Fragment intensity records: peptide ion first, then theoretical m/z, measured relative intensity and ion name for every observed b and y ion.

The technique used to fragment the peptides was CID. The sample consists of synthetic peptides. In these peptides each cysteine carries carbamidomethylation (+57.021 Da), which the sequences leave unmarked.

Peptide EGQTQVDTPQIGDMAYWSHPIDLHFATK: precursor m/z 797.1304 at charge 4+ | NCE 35
    m=315.130 i=1 <b3+>
    m=416.178 i=2 <b4+>
    m=521.290 i=3 <y9++>
    m=538.940 i=1 <y13+++>
    m=544.236 i=6 <b5+>
    m=589.819 i=3 <y10++>
    m=603.325 i=1 <y5+>
    m=633.336 i=5 <y11++>
    m=643.305 i=9 <b6+>
    m=644.642 i=5 <y16+++>
    m=663.649 i=2 <y17+++>
    m=701.344 i=16 <y18+++>
    m=716.409 i=2 <y6+>
    m=726.375 i=8 <y12++>
    m=758.332 i=7 <b7+>
    m=776.381 i=100 <y20+++>
    m=807.907 i=11 <y13++>
    m=810.063 i=16 <y21+++>
    m=831.436 i=1 <y7+>
    m=843.425 i=32 <y14++>
    m=848.406 i=16 <y22+++>
    m=859.379 i=19 <b8+>
    m=881.428 i=40 <y23+++>
    m=907.419 i=2 <b24+++>
    m=908.946 i=10 <y15++>
    m=924.115 i=9 <y24+++>
    m=944.520 i=2 <y8+>
    m=956.432 i=2 <b9+>
    m=957.797 i=8 <y25+++>
    m=966.459 i=26 <y16++>
    m=994.970 i=95 <y17++>
    m=1019.491 i=1 <y27+++>
    m=1041.573 i=4 <y9+>
    m=1051.512 i=28 <y18++>
    m=1072.971 i=2 <b19++>
    m=1084.491 i=13 <b10+>
    m=1115.541 i=3 <y19++>
    m=1164.068 i=10 <y20++>
    m=1197.575 i=1 <b11+>
    m=1214.591 i=2 <y21++>
    m=1235.553 i=1 <b22++>
    m=1272.105 i=1 <y22++>

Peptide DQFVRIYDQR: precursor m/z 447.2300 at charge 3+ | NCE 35
    m=209.606 i=3 <y3++>
    m=244.093 i=23 <b2+>
    m=291.138 i=3 <y4++>
    m=303.178 i=18 <y2+>
    m=323.669 i=3 <b5++>
    m=347.680 i=2 <y5++>
    m=380.211 i=2 <b6++>
    m=391.161 i=5 <b3+>
    m=418.204 i=9 <y3+>
    m=425.730 i=23 <y6++>
    m=461.743 i=2 <b7++>
    m=475.264 i=28 <y7++>
    m=490.230 i=3 <b4+>
    m=519.256 i=9 <b8++>
    m=548.799 i=100 <y8++>
    m=581.268 i=6 <y4+>
    m=612.828 i=1 <y9++>
    m=646.331 i=3 <b5+>
    m=694.352 i=2 <y5+>
    m=759.415 i=2 <b6+>

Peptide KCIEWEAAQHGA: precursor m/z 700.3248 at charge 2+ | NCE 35
    m=284.135 i=32 <y3+>
    m=289.133 i=8 <b2+>
    m=402.217 i=13 <b3+>
    m=412.194 i=12 <y4+>
    m=483.231 i=24 <y5+>
    m=494.731 i=4 <b8++>
    m=554.268 i=34 <y6+>
    m=556.262 i=4 <y10++>
    m=627.290 i=58 <b10++>
    m=636.277 i=75 <y11++>
    m=655.801 i=92 <b11++>
    m=683.311 i=100 <y7+>
    m=717.339 i=6 <b5+>
    m=846.381 i=38 <b6+>
    m=869.390 i=25 <y8+>
    m=917.419 i=27 <b7+>
    m=988.456 i=17 <b8+>
    m=998.433 i=14 <y9+>
    m=1111.517 i=17 <y10+>
    m=1116.514 i=43 <b9+>
    m=1253.573 i=4 <b10+>
    m=1271.547 i=39 <y11+>

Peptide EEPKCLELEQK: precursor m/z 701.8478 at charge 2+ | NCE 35
    m=275.171 i=4 <y2+>
    m=404.214 i=1 <y3+>
    m=517.298 i=8 <y4+>
    m=524.279 i=2 <y8++>
    m=572.805 i=100 <y9++>
    m=628.795 i=13 <b10++>
    m=637.326 i=3 <y10++>
    m=646.341 i=4 <y5+>
    m=759.425 i=5 <y6+>
    m=886.398 i=2 <b7+>
    m=919.455 i=13 <y7+>
    m=999.482 i=2 <b8+>
    m=1047.550 i=1 <y8+>
    m=1128.524 i=4 <b9+>
    m=1144.603 i=6 <y9+>
    m=1256.583 i=2 <b10+>

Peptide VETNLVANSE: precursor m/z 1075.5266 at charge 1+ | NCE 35
    m=420.173 i=2 <y4+>
    m=444.209 i=2 <b4+>
    m=519.241 i=16 <y5+>
    m=557.293 i=29 <b5+>
    m=632.325 i=10 <y6+>
    m=656.361 i=100 <b6+>
    m=727.398 i=48 <b7+>
    m=746.368 i=9 <y7+>
    m=841.441 i=55 <b8+>
    m=847.416 i=19 <y8+>
    m=928.473 i=78 <b9+>
    m=976.458 i=1 <y9+>

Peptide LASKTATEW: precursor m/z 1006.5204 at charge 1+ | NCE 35
    m=400.255 i=3 <b4+>
    m=501.303 i=8 <b5+>
    m=572.340 i=15 <b6+>
    m=607.272 i=2 <y5+>
    m=673.388 i=21 <b7+>
    m=735.367 i=8 <y6+>
    m=802.430 i=100 <b8+>
    m=822.399 i=21 <y7+>
    m=893.436 i=3 <y8+>